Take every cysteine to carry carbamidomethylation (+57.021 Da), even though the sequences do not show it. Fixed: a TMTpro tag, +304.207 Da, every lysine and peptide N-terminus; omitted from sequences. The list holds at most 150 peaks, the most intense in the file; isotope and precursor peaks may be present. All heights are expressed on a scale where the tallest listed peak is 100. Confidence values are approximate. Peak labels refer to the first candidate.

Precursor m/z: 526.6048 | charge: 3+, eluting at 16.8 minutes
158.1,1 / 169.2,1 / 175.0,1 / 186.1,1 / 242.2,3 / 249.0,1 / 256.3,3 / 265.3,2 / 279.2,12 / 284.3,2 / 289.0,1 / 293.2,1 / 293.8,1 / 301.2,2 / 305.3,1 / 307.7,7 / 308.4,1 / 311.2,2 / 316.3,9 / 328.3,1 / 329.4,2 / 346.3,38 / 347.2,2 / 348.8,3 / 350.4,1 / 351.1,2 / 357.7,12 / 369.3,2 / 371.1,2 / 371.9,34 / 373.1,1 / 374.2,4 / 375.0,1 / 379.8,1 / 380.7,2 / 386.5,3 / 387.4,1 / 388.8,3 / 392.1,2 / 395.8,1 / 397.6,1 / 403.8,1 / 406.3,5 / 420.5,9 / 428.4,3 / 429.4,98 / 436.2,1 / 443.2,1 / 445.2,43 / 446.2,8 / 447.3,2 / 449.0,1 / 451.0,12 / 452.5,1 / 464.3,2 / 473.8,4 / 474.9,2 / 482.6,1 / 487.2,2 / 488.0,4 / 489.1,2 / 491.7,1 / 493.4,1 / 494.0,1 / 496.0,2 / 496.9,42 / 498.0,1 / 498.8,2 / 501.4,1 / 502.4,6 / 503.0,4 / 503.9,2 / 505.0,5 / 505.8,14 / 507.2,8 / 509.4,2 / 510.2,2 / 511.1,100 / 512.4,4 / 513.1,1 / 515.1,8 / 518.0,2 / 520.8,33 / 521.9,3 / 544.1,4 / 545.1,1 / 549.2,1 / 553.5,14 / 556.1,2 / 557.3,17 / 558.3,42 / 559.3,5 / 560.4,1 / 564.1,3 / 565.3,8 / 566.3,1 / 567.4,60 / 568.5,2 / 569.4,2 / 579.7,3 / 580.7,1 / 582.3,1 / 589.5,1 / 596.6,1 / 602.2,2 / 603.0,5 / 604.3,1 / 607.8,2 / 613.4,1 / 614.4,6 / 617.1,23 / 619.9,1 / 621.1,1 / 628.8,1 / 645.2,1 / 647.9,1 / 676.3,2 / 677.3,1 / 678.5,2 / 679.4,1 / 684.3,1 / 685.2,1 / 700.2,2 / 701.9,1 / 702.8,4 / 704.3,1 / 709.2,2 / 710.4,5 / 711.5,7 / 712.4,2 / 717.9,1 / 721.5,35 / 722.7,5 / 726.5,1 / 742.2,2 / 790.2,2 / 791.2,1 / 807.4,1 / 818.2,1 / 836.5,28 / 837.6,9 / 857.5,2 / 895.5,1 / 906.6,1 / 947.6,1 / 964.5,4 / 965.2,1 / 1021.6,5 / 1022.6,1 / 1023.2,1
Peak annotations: 279.2 b2²⁺, 346.3 y3, 371.9 b4²⁺, 420.5 b5-H2O²⁺ or b1, 429.4 b5²⁺, 445.2 y4, 446.2 y4 isotope, 511.1 b6²⁺, 520.8 parent-H2O³⁺, 557.3 b2, 558.3 y5, 559.3 y5 isotope, 567.4 b7²⁺, 614.4 b3, 617.1 b8²⁺, 721.5 y6, 836.5 y7, 837.6 y7 isotope, 857.5 b5, 964.5 y8, 1021.6 y9, 1022.6 y9 isotope
First choice: S[Formyl]HGQDYLVGNR
Certainty: 85%
Competing matches: none
Order taken from the database: S1-H2, G9-R11

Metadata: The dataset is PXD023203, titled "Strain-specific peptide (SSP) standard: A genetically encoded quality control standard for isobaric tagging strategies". Organism(s): Mus musculus. Proteolysis was carried out with trypsin. The peptide ions were fragmented by CID; the mass spectrometer was Orbitrap Eclipse. Fragments were measured at unit resolution, so match them within 0.5 m/z.